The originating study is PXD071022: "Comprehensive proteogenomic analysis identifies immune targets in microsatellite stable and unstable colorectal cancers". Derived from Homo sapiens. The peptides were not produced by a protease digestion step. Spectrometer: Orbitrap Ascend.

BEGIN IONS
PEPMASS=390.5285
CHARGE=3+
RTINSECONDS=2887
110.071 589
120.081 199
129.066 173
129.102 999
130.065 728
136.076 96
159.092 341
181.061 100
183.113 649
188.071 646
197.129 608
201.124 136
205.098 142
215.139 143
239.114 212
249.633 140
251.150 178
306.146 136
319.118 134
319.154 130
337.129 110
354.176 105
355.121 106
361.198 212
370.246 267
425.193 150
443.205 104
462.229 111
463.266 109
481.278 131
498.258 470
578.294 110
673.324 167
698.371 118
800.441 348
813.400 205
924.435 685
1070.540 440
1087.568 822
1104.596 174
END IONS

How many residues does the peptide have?
9 residues.

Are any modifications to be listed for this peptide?
No reportable modification.

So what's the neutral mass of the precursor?
By the relation M = (m/z − 1.00728) × 3, M is 1168.564 Da.

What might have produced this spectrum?
EVQDSIHRW [99%]

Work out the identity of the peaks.
110.071 imm. H; 159.092 imm. W; 201.124 a2; 205.098 y1; 249.633 y3++; 361.198 y2; 462.229 y7-H2O++; 498.258 y3; 698.371 y5; 813.400 y6; 924.435 y7-NH3

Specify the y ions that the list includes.
y1, y2, y3, y5 and y6.